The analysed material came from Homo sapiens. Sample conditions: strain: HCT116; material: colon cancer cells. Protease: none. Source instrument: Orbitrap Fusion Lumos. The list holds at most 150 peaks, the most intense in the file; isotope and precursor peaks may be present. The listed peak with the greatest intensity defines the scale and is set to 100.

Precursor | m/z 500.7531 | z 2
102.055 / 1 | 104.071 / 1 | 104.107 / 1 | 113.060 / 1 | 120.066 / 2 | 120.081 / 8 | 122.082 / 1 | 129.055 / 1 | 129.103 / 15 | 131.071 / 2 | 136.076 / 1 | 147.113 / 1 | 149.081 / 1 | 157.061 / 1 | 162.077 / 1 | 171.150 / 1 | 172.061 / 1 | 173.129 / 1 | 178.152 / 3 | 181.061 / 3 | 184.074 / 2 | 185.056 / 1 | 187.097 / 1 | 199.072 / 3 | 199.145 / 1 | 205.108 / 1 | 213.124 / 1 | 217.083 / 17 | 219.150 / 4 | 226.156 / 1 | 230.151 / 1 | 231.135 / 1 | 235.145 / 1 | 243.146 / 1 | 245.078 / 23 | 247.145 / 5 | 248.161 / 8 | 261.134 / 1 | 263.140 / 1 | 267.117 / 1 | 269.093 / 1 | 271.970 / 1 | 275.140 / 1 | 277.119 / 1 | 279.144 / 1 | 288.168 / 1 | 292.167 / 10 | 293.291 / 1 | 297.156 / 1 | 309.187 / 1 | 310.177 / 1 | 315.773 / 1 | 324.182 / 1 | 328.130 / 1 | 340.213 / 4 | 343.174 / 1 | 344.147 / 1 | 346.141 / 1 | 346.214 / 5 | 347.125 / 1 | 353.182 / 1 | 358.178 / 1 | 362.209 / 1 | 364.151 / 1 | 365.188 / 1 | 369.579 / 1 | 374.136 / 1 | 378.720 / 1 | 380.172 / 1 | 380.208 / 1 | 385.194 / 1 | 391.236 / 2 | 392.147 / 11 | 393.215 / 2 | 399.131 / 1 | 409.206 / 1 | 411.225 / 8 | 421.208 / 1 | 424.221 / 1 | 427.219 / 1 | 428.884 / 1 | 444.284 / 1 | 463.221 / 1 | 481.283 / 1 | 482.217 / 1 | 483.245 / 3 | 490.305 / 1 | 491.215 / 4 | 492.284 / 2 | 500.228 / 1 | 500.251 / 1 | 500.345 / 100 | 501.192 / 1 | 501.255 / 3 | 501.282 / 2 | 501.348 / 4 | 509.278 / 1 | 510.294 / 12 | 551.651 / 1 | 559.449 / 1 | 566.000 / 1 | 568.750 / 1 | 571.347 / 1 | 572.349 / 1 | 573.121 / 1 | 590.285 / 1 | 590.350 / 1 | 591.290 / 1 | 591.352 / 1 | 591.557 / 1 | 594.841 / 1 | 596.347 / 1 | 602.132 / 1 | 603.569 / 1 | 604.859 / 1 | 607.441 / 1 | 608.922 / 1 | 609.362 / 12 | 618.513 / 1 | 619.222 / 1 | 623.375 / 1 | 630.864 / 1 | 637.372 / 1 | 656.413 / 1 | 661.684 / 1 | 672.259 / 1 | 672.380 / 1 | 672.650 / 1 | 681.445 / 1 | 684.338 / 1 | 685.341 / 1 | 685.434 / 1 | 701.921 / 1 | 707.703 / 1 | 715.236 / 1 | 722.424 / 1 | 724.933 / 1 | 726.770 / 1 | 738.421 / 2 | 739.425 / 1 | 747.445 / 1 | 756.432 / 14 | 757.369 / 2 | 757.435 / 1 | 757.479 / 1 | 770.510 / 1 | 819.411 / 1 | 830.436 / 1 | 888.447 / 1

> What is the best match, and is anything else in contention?
#1 DEFVVYKT 0.99

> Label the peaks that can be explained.
ion	m/z
y1-H2O	102.055
y1	120.066
imm. F	120.081
imm. Y	136.076
internal VV-CO	171.150
internal VV	199.145
a2	217.083
internal FV-CO	219.150
y2-H2O	230.151
y2-NH3	231.135
internal VY-CO	235.145
b2	245.078
internal FV	247.145
y2	248.161
internal VY	263.140
internal EF	277.119
internal YK	292.167
internal FVV	346.214
internal VVY	362.209
a3	364.151
b3-H2O	374.136
y6++	378.720
internal VYK	391.236
b3	392.147
y3-H2O	393.215
y3	411.225
a4	463.221
internal VVYK	490.305
b4	491.215
y4-H2O	492.284
internal FVVY	509.278
y4	510.294
b5	590.285
b5 isotope	591.290
y5-H2O	591.352
y5	609.362
y6-H2O	738.421
y6-H2O isotope	739.425
y6	756.432
y6 isotope	757.435